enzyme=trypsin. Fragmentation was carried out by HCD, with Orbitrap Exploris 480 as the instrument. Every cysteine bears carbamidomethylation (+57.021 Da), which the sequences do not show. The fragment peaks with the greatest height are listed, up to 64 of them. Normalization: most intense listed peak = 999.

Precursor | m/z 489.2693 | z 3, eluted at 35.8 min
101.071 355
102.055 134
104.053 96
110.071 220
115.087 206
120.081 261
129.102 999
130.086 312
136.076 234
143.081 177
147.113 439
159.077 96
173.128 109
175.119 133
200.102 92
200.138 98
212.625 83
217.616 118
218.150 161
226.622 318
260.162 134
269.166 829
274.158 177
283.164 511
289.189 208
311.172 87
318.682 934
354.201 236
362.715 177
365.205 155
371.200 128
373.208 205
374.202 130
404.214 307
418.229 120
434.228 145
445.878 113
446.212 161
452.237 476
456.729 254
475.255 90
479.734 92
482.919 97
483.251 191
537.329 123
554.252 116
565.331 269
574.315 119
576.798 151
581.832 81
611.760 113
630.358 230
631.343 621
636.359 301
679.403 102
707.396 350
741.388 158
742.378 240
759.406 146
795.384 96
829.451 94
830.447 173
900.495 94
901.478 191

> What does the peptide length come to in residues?
15 residues.

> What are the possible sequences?
1. RAHSIAAQGGIN(deam)AAK [99%]

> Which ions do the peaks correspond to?
imm. Q 101.07
imm. H 110.07
internal AA-CO 115.09
y1-H2O 129.10
y1-NH3 130.09
internal AA 143.08
y1 147.11
internal AQ 200.10
y2-H2O 200.14
b4-H2O(2+) 217.62
y2 218.15
b4(2+) 226.62
b5-H2O(2+) 274.16
b5(2+) 283.16
y3 289.19
b6(2+) 318.68
b7(2+) 354.20
b3 365.21
y4 404.21
b8(2+) 418.23
b4-H2O 434.23
b4 452.24
b10(2+) 475.26
y6 574.32
y7 631.34
b6 636.36
a7 679.40
b7 707.40
y8-NH3 742.38
y8 759.41
y9 830.45
y10 901.48

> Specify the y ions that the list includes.
y1, y2, y3, y4, y6, y7, y8, y9 and y10.

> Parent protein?
succinate dehydrogenase (BT_3054, Q8A3A0, Bacteroides thetaiotaomicron), residues 71 to 85 (shared; other genes: 9).

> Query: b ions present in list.
b3, b4, b5, b6, b7, b8 and b10.